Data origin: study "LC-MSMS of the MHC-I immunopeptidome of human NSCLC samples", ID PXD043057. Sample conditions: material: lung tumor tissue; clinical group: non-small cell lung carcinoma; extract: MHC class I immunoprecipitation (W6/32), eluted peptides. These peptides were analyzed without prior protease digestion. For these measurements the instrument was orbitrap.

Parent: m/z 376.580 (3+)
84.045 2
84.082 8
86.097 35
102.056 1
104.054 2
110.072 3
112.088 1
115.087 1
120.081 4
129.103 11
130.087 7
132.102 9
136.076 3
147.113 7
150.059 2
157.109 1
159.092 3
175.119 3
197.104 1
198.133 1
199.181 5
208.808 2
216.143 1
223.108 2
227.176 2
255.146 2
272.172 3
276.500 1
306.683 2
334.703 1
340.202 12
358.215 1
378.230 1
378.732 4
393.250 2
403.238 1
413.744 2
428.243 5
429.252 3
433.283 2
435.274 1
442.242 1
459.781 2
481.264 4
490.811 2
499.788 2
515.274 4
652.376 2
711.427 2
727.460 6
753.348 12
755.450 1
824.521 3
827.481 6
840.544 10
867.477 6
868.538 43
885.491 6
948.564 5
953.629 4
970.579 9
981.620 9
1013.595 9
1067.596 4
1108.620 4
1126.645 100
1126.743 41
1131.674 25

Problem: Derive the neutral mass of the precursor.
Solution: Using (m/z − 1.00728) × 3, the mass is 1126.718 Da.

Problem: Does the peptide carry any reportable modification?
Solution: Modifications to report: none.

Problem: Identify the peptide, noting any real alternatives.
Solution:
1. RRLSLELLK (very likely, 90%)

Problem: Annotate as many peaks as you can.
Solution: immonium E-H2O = 84.05; immonium K-NH3 = 84.08; immonium L/I = 86.10; immonium E = 102.06; immonium R-NH3 = 112.09; y1-H2O = 129.10; y1-NH3 = 130.09; y1 = 147.11; b2^2 = 157.11; b6^2 = 378.23; a6 = 727.46; b6 = 755.45; a7 = 840.54; b7 = 868.54; a8 = 953.63; b8 = 981.62

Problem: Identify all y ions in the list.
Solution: y1.